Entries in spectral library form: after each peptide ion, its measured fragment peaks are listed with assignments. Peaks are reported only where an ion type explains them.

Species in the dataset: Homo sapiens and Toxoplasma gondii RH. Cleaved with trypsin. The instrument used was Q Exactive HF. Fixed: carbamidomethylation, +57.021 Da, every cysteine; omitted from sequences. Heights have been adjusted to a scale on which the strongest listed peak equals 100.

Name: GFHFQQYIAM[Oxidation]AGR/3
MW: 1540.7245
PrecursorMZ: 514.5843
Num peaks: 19
110.072 8 imm. H
120.081 15 imm. F
136.076 17 imm. Y
175.120 19 y1
303.178 9 y3
324.145 7 b3-H2O
342.156 20 b3
386.216 28 y4-CH4SO
450.214 12 y4
457.253 100 y5-CH4SO
489.229 13 b4
521.251 70 y5
570.339 44 y6-CH4SO
589.290 10 a5
617.284 33 b5
733.400 18 y7-CH4SO
745.340 48 b6
891.388 19 b7-NH3
908.416 37 b7
Assignment confidence: very high, 99%

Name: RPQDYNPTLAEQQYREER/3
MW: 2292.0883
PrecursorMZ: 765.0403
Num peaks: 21
175.120 5 y1
304.162 7 y2
477.722 6 b8-H2O²⁺
497.248 9 b4
504.749 7 y7²⁺
660.317 4 b5
735.348 10 y5-NH3
759.365 100 precursor-NH3³⁺
774.355 22 b6
863.408 8 y6-NH3
898.934 42 y14²⁺
954.448 7 b8-H2O
956.452 17 y15²⁺
972.462 19 b8
991.464 11 y7-NH3
995.474 32 b16²⁺
1051.487 13 b17-NH3²⁺
1059.998 32 b17²⁺
1069.006 50 y17²⁺
1120.509 11 y8-NH3
1285.623 15 b11
Assignment confidence: very high, 99%

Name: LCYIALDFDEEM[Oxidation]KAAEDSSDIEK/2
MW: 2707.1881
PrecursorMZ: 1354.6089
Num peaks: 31
129.102 1 y1-H2O
136.076 4 imm. Y
147.113 1 y1
185.130 1 IA internal
243.134 1 IE internal
246.128 3 a2
274.122 35 b2
276.156 5 y2
296.109 2 CY-CO internal
298.212 2 IAL internal
324.102 7 CY internal
348.193 6 YIA internal
389.239 8 y3
409.191 5 a3
437.186 100 b3
508.223 39 CYIA internal
522.274 9 a4
550.271 16 b4
591.300 8 y5
593.315 22 a5
621.308 46 b5
678.331 38 y6
734.384 9 b6
793.360 33 y7
922.400 36 y8
993.435 84 y9
1064.473 80 y10
1192.562 62 y11
1275.604 58 y12-CH4SO
1648.722 60 y15-CH4SO
1910.805 60 y17-CH4SO
Assignment confidence: very high, 99%

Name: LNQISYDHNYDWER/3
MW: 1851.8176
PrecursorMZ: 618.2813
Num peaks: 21
136.076 5 imm. Y
175.119 8 y1
228.135 5 b2
356.196 6 b3
490.242 37 y3
567.733 15 y8²⁺
605.269 19 y4
649.266 13 y9²⁺
683.778 6 y10-H2O²⁺
684.270 11 y10-NH3²⁺
692.782 65 y10²⁺
740.326 5 y11-H2O²⁺
749.329 23 y11²⁺
768.330 44 y5
804.345 32 y12-H2O²⁺
861.864 6 y13-NH3²⁺
865.357 9 y6-NH3
882.374 100 y6
1134.458 73 y8
1297.525 28 y9
1384.562 74 y10
Assignment confidence: very high, 99%